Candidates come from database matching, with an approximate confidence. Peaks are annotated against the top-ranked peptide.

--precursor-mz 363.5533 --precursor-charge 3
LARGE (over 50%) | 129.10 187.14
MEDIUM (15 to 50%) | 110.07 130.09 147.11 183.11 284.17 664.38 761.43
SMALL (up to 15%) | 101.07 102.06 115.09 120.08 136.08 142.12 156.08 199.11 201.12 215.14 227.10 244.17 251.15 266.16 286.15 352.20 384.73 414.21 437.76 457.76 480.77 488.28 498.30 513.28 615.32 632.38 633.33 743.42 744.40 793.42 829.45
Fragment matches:
m/z 147.11: y1 +K
m/z 632.38: y5
m/z 761.43: y6 +E
m/z 437.76: y7^2 +I
m/z 488.28: y8^2 +T
m/z 215.14: b2 +IT
m/z 129.10: y1-18
m/z 130.09: y1-17
m/z 743.42: y6-18
m/z 744.40: y6-17
m/z 187.14: a2
m/z 513.28: int(IENR)
m/z 102.06: imm E
Potential peptides: {"ITIENRSKK": "secure, 99%"}
Modified residues: none
Calculated mass: 1087.6350 Da
Error: +2.9 ppm
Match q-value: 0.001
Residues the ladder does not order: N5-K8

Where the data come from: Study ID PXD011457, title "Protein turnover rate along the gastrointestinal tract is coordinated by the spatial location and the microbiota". Organism: Mus musculus. Sample details: fraction: SAX fraction pH 11. The digest was prepared with trypsin. Fragmentation was done with HCD.